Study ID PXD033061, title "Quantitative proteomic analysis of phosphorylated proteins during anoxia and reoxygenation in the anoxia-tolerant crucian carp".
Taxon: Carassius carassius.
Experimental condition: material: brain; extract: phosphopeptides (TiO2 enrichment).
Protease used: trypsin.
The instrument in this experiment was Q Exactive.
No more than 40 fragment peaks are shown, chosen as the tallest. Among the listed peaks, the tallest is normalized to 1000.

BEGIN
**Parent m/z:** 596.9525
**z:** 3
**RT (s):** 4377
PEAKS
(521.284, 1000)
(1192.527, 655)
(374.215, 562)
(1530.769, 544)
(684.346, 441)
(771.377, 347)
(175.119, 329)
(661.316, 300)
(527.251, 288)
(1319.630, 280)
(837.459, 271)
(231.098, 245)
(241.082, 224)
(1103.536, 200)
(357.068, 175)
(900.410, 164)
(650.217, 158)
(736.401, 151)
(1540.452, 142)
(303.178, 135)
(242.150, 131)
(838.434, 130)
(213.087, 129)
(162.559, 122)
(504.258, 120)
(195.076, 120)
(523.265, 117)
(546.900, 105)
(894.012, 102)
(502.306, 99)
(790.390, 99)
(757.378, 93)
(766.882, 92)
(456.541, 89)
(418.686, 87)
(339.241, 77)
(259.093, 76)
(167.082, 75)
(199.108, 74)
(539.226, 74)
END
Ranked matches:
1. EEPLKYEESYFAQR (99%)
Modifications: none | Intensity explained: 59% | Cleavages seen: 9 of 13 | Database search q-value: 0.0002 | Order not shown by the fragments: P3-K5, Y6-E7
Ion assignments: y1 = 175.119; a2 = 231.098; b2-H2O = 241.082; b2 = 259.093; y2 = 303.178; int. PLK = 339.241; y3 = 374.215; int. PLKY = 502.306; y4-NH3 = 504.258; y4 = 521.284; y5 = 684.346; y12-NH3++ = 757.378; y6 = 771.377; y7 = 900.410; y9 = 1192.527; y12 = 1530.769